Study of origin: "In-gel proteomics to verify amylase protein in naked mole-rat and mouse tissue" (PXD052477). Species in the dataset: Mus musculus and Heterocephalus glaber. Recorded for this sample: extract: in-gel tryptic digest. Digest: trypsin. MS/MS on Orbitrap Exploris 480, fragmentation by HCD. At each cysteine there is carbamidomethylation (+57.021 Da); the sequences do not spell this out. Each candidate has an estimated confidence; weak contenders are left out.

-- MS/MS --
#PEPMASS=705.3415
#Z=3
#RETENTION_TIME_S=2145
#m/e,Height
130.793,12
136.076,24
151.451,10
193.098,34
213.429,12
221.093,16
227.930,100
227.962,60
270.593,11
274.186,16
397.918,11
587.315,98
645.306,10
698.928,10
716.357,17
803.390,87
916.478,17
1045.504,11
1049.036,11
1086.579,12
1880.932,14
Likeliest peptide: GYLNKDTYDQLSEPSEVR (0.90)
Modifications: none; Chemical formula: C91H140N24O34; Measured neutral mass: 2113.003 Da
Fragment annotation:
imm. Y 136.076
a2 193.098
b2 221.093
y2 274.186
y5 587.315
y6 716.357
y7 803.390
y8 916.478